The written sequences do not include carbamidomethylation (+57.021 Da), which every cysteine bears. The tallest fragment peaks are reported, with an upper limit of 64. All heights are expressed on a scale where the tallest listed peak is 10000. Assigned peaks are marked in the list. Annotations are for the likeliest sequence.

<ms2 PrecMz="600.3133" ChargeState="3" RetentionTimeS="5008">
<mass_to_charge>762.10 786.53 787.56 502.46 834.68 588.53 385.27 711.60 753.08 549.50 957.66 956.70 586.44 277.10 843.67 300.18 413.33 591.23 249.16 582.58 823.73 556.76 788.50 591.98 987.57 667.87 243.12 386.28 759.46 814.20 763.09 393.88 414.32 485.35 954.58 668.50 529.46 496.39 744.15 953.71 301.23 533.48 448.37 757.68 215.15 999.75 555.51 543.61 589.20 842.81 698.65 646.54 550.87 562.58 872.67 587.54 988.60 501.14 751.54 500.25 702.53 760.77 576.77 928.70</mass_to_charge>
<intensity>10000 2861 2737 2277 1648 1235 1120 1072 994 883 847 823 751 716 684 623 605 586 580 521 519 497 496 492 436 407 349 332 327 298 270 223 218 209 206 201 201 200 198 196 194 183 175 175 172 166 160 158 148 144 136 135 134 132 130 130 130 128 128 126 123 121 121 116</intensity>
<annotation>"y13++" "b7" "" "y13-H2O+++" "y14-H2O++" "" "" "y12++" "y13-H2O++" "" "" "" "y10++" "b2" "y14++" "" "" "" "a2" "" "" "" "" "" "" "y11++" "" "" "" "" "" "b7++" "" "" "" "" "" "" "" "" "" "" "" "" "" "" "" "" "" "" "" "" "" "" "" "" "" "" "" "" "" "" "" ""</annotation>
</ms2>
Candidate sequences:
* LYTSYGTYGFLHQIK[Label:13C(6)15N(2)] (confidence 99%)
Molecular formula: C80[13C]6H123N17[15N]2O23 | Source protein: Signal transduction protein TRAP (traP, Q7A2Q4) | Position in protein: 4-18 | Residues the ladder does not order: G6-T7, Y8-K15

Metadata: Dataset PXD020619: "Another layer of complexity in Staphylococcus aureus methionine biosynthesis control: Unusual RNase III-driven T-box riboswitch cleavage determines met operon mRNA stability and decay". The sample is from Staphylococcus aureus subsp. aureus str. Newman. Digest: trypsin. Note that fragmentation was by CID. Fragments were measured at unit resolution, so match them within 0.5 m/z.